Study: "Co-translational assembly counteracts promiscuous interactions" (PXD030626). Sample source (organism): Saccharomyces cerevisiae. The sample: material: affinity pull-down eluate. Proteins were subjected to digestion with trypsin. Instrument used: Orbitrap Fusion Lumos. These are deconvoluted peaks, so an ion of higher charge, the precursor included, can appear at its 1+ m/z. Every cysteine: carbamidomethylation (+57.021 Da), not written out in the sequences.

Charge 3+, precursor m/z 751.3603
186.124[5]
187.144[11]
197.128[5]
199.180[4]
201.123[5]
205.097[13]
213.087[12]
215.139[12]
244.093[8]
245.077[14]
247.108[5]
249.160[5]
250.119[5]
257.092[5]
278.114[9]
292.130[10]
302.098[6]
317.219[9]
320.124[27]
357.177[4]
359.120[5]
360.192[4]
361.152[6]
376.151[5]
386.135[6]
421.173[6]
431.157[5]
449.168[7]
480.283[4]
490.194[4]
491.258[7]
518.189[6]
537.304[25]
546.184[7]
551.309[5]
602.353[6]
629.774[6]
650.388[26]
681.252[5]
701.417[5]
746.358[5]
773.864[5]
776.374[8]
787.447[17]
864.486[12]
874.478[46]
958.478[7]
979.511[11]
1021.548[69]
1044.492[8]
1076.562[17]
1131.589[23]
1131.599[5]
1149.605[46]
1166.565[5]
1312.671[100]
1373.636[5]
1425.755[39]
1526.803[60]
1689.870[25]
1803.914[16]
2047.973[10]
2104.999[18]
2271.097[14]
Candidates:
1. FGDENYTLYQFSHLGYGLK, 0.99
Monoisotopic mass: 2251.0586 Da
Mass error: +0.2 ppm
Intensity explained: 74%
Cleavages seen: 16 of 18
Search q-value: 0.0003
Source protein: Guanosine-diphosphatase (GDA1, P32621)
Location: 276-294
Protein's organism: Saccharomyces cerevisiae
Observed mass: 2251.059 Da
Order not fixed by the main ion series: G17-K19
Peak identities: 317.219 [y3] | 480.283 [y4] | 537.304 [y5] | 650.388 [y6] | 787.447 [y7] | 874.478 [y8] | 1021.548 [y9] | 1149.605 [y10] | 1312.671 [y11] | 1425.755 [y12] | 1526.803 [y13] | 1689.870 [y14] | 1803.914 [y15] | 2047.973 [y17] | 2104.999 [y18] | 205.097 [b2] | 320.124 [b3] | 449.168 [b4] | 1131.599 [y10-H2O] | 431.157 [b4-H2O] | 546.184 [b5-NH3] | 292.130 [a3] | 421.173 [a4] | 187.144 [int. TL-CO] | 197.128 [int. TL-H2O] | 215.139 [int. TL] | 244.093 [int. EN] | 245.077 [int. DE] | 250.119 [int. NY-CO] | 278.114 [int. NY] | 302.098 [int. GDE] | 359.120 [int. DEN]